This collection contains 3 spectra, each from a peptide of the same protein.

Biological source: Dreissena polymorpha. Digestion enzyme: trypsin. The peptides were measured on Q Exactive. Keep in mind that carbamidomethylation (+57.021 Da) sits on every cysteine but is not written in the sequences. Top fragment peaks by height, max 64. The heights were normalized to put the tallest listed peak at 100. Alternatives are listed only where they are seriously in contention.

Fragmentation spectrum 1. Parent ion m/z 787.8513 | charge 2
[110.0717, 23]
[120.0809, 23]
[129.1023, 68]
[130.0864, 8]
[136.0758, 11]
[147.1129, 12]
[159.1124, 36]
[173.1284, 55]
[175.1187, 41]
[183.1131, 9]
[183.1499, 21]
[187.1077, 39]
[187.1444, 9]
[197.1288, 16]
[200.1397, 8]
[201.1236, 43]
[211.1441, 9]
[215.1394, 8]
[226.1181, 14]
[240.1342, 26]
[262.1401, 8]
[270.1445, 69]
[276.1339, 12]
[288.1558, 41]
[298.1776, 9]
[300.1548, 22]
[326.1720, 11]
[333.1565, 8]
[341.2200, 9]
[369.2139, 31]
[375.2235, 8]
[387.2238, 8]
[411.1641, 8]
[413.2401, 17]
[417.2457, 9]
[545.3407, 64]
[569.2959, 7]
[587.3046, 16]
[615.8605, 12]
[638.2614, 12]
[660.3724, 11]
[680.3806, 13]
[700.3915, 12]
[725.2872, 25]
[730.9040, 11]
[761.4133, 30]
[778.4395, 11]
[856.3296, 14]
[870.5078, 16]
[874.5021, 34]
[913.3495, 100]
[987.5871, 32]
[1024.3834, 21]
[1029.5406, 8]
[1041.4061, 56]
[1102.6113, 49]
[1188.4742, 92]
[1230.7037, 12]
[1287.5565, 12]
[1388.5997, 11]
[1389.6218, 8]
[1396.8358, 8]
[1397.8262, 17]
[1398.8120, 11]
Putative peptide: SVTVFQGMSSCTDR (very high)
Ion assignments:
[110.0717, 23] = n/a
[120.0809, 23] = imm F
[129.1023, 68] = n/a
[130.0864, 8] = n/a
[136.0758, 11] = n/a
[147.1129, 12] = n/a
[159.1124, 36] = a2
[173.1284, 55] = VT-28 internal
[175.1187, 41] = y1
[183.1131, 9] = VT-18 internal
[183.1499, 21] = n/a
[187.1077, 39] = b2
[187.1444, 9] = n/a
[197.1288, 16] = n/a
[200.1397, 8] = n/a
[201.1236, 43] = VT internal
[211.1441, 9] = n/a
[215.1394, 8] = n/a
[226.1181, 14] = n/a
[240.1342, 26] = n/a
[262.1401, 8] = n/a
[270.1445, 69] = b3-18
[276.1339, 12] = FQ internal
[288.1558, 41] = b3
[298.1776, 9] = n/a
[300.1548, 22] = n/a
[326.1720, 11] = n/a
[333.1565, 8] = FQG internal
[341.2200, 9] = n/a
[369.2139, 31] = b4-18
[375.2235, 8] = n/a
[387.2238, 8] = b4
[411.1641, 8] = n/a
[413.2401, 17] = n/a
[417.2457, 9] = n/a
[545.3407, 64] = n/a
[569.2959, 7] = n/a
[587.3046, 16] = n/a
[615.8605, 12] = n/a
[638.2614, 12] = y5
[660.3724, 11] = n/a
[680.3806, 13] = n/a
[700.3915, 12] = n/a
[725.2872, 25] = y6
[730.9040, 11] = n/a
[761.4133, 30] = n/a
[778.4395, 11] = n/a
[856.3296, 14] = y7
[870.5078, 16] = n/a
[874.5021, 34] = n/a
[913.3495, 100] = y8
[987.5871, 32] = n/a
[1024.3834, 21] = y9-17
[1029.5406, 8] = n/a
[1041.4061, 56] = y9
[1102.6113, 49] = n/a
[1188.4742, 92] = y10
[1230.7037, 12] = n/a
[1287.5565, 12] = y11
[1388.5997, 11] = y12
[1389.6218, 8] = n/a
[1396.8358, 8] = n/a
[1397.8262, 17] = n/a
[1398.8120, 11] = n/a
Likely interfering peptide: LTEKDLLTDIREK, 2+, precursor 787.45. Ions: y1 147.11, b2 215.14, y4 545.34, b5 587.30, y5 660.37, b6 700.39, y6 761.41, y7 874.50, y8 987.59, b9 1029.54, y9 1102.61, y10 1230.70

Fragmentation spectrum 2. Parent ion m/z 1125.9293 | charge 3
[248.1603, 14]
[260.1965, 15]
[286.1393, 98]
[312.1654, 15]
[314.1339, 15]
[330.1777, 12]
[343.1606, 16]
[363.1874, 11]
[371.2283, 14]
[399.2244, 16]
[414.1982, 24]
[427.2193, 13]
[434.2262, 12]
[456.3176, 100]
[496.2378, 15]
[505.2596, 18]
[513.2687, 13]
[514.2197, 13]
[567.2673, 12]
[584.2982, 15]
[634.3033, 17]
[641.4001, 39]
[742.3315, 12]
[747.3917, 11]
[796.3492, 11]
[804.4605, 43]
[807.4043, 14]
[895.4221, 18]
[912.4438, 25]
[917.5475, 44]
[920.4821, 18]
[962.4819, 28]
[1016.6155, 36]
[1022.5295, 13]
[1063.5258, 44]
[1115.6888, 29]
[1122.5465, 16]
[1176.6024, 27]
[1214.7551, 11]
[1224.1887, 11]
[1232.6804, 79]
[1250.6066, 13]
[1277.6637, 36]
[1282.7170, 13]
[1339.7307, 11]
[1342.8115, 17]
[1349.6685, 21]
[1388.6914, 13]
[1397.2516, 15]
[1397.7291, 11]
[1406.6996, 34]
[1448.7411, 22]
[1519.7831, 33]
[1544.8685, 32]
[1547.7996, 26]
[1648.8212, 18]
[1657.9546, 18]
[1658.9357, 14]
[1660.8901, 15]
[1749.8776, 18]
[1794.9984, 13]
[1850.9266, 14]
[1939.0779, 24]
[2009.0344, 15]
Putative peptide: AVDLNADNVPDTIVGSHLSDQVVVLYGQPVIK (very high)
Ion assignments:
[248.1603, 14] = n/a
[260.1965, 15] = y2
[286.1393, 98] = b3
[312.1654, 15] = n/a
[314.1339, 15] = PDT internal
[330.1777, 12] = n/a
[343.1606, 16] = DLN internal
[363.1874, 11] = n/a
[371.2283, 14] = a4
[399.2244, 16] = b4
[414.1982, 24] = DLNA internal
[427.2193, 13] = PDTI internal
[434.2262, 12] = n/a
[456.3176, 100] = y4
[496.2378, 15] = b5-17
[505.2596, 18] = n/a
[513.2687, 13] = b5
[514.2197, 13] = n/a
[567.2673, 12] = n/a
[584.2982, 15] = b6
[634.3033, 17] = n/a
[641.4001, 39] = y6
[742.3315, 12] = n/a
[747.3917, 11] = n/a
[796.3492, 11] = b8-17
[804.4605, 43] = y7
[807.4043, 14] = n/a
[895.4221, 18] = b9-17
[912.4438, 25] = b9
[917.5475, 44] = y8
[920.4821, 18] = n/a
[962.4819, 28] = n/a
[1016.6155, 36] = y9
[1022.5295, 13] = n/a
[1063.5258, 44] = n/a
[1115.6888, 29] = y10
[1122.5465, 16] = b22-17^2+
[1176.6024, 27] = n/a
[1214.7551, 11] = y11
[1224.1887, 11] = n/a
[1232.6804, 79] = y23^2+
[1250.6066, 13] = n/a
[1277.6637, 36] = b25-18^2+
[1282.7170, 13] = n/a
[1339.7307, 11] = n/a
[1342.8115, 17] = y12
[1349.6685, 21] = n/a
[1388.6914, 13] = n/a
[1397.2516, 15] = n/a
[1397.7291, 11] = n/a
[1406.6996, 34] = n/a
[1448.7411, 22] = n/a
[1519.7831, 33] = n/a
[1544.8685, 32] = y14
[1547.7996, 26] = n/a
[1648.8212, 18] = n/a
[1657.9546, 18] = y15
[1658.9357, 14] = n/a
[1660.8901, 15] = n/a
[1749.8776, 18] = n/a
[1794.9984, 13] = y16
[1850.9266, 14] = n/a
[1939.0779, 24] = y18
[2009.0344, 15] = n/a

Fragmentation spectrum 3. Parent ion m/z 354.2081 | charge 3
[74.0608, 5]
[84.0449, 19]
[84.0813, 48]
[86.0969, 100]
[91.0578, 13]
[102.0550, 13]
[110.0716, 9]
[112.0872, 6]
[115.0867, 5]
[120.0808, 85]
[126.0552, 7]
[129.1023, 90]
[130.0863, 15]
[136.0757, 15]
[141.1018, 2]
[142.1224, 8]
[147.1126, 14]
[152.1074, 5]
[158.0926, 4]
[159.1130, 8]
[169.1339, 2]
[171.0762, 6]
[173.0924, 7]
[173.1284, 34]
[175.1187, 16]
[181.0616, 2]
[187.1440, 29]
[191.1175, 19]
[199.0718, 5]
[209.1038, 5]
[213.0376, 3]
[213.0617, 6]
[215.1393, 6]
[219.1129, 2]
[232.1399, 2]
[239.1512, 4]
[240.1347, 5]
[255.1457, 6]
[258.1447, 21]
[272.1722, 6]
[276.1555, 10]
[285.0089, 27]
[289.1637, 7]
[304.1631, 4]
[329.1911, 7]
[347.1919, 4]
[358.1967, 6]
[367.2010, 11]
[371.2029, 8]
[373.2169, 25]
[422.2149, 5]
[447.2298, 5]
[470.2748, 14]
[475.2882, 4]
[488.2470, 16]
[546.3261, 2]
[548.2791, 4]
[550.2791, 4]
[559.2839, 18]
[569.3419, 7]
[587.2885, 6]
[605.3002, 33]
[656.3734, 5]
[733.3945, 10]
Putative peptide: LTLKGTGTGGR (very high)
Ion assignments:
[74.0608, 5] = imm T
[84.0449, 19] = n/a
[84.0813, 48] = imm K-17
[86.0969, 100] = imm L/I
[91.0578, 13] = n/a
[102.0550, 13] = n/a
[110.0716, 9] = n/a
[112.0872, 6] = imm R-17
[115.0867, 5] = n/a
[120.0808, 85] = n/a
[126.0552, 7] = n/a
[129.1023, 90] = n/a
[130.0863, 15] = n/a
[136.0757, 15] = n/a
[141.1018, 2] = n/a
[142.1224, 8] = n/a
[147.1126, 14] = n/a
[152.1074, 5] = n/a
[158.0926, 4] = y1-17
[159.1130, 8] = n/a
[169.1339, 2] = n/a
[171.0762, 6] = n/a
[173.0924, 7] = n/a
[173.1284, 34] = n/a
[175.1187, 16] = y1
[181.0616, 2] = n/a
[187.1440, 29] = a2
[191.1175, 19] = n/a
[199.0718, 5] = n/a
[209.1038, 5] = n/a
[213.0376, 3] = n/a
[213.0617, 6] = n/a
[215.1393, 6] = b2
[219.1129, 2] = n/a
[232.1399, 2] = y2
[239.1512, 4] = n/a
[240.1347, 5] = n/a
[255.1457, 6] = n/a
[258.1447, 21] = n/a
[272.1722, 6] = n/a
[276.1555, 10] = n/a
[285.0089, 27] = n/a
[289.1637, 7] = y3
[304.1631, 4] = n/a
[329.1911, 7] = n/a
[347.1919, 4] = n/a
[358.1967, 6] = y8-18^2+
[367.2010, 11] = y8^2+
[371.2029, 8] = n/a
[373.2169, 25] = n/a
[422.2149, 5] = n/a
[447.2298, 5] = y5
[470.2748, 14] = n/a
[475.2882, 4] = n/a
[488.2470, 16] = n/a
[546.3261, 2] = n/a
[548.2791, 4] = y6
[550.2791, 4] = n/a
[559.2839, 18] = n/a
[569.3419, 7] = n/a
[587.2885, 6] = y7-18
[605.3002, 33] = y7
[656.3734, 5] = n/a
[733.3945, 10] = y8

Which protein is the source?
Integrin alpha-2 domain-containing protein (DPMN_058602, A0A9D4C2H5).

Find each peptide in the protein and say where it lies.
LTLKGTGTGGR (259-269), AVDLNADNVPDTIVGSHLSDQVVVLYGQPVIK (341-372), SVTVFQGMSSCTDR (440-453).

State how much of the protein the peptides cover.
Sequence coverage is 6% (57 of 972 residues).